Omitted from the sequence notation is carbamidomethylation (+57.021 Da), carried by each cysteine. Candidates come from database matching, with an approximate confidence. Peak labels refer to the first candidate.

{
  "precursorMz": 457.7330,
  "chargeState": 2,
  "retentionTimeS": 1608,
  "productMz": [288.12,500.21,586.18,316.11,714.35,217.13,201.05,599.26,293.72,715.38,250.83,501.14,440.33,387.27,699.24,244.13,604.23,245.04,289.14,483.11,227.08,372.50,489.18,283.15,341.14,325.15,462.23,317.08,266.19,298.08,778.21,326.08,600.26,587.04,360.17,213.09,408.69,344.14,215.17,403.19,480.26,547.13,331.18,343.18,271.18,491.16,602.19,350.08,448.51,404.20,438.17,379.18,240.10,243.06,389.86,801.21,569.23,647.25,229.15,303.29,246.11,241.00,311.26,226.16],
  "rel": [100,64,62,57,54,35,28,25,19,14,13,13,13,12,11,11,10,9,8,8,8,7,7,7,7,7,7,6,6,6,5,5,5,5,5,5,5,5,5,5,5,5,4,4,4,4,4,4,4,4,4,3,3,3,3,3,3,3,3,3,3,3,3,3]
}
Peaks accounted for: 201.05 [b2] | 250.83 [y4++] | 288.12 [y2 or a3] | 298.08 [b3-H2O] | 316.11 [b3] | 403.19 [y3] | 483.11 [y4-NH3] | 500.21 [y4] | 501.14 [y4 isotope] | 599.26 [y5] | 600.26 [y5 isotope] | 714.35 [y6] | 715.38 [y6 isotope]
Sequence: AEDVPDLR
Assignment confidence: high, 99%
Calculated monoisotopic mass: 913.4505 Da | Precursor mass error: +1.0 ppm | Matched intensity: 51% | Cleavages seen: 4 of 7 | Protein match: Single-stranded-DNA-specific exonuclease RecJ (recJ, O32044) | Taxon: Bacillus subtilis | Stretches of unproven order: A1-E2, D6-R8

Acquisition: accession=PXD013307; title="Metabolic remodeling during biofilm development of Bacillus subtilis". The sample was obtained from Bacillus subtilis subsp. subtilis NCIB 3610 = ATCC 6051 = DSM 10. The sample: strain: NCIB 3610; material: pellicle biofilm cells; time: 28 h. Proteolysis was carried out with trypsin. Fragmentation: HCD. Fragment masses are of low resolution, good to about 0.5 m/z.